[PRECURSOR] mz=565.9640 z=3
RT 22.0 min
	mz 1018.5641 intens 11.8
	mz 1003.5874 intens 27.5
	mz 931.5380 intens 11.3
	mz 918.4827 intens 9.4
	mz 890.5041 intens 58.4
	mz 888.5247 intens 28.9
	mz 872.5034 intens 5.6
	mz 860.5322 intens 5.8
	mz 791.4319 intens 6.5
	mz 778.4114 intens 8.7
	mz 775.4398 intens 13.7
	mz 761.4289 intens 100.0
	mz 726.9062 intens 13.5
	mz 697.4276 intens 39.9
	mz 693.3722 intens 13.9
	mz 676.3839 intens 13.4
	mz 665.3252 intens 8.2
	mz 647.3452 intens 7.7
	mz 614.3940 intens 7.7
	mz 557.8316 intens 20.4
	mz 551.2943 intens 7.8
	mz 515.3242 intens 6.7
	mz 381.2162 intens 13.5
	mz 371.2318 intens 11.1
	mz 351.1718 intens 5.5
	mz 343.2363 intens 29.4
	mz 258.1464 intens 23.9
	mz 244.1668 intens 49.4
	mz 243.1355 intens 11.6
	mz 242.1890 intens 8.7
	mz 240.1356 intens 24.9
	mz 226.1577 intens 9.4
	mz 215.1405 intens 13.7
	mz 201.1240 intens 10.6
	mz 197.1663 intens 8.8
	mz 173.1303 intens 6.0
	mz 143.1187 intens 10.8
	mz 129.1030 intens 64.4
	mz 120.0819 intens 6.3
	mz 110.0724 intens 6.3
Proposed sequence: VADLHEIPQGAYNIR
Reliability: toss-up
Neutral mass: 1694.870 Da
Interpreted peaks: 110.0724 is immonium H | 143.1187 is a2 | 258.1464 is a3 | 381.2162 is b4-H2O | 665.3252 is b6 | 693.3722 is y6 | 778.4114 is b7 | 918.4827 is y8
Likely co-fragmented peptide: KIEFVSALPK, charge 2, m/z 566.35; its peaks: 244.1668 is y2 | 371.2318 is b3 | 775.4398 is b7 | 888.5247 is b8 | 890.5041 is y8 | 1003.5874 is y9

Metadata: The biological material was derived from Acididesulfobacillus acetoxydans. Experimental condition: strain: DSM 29876; material: cells; medium: anoxic basal medium with glycerol and yeast extract; time: mid-exponential phase; treatment: nitrate as electron acceptor (20 mM nitrate). Proteins were subjected to digestion with trypsin. Tandem mass spectra were obtained on Orbitrap Exploris 480 by means of HCD fragmentation.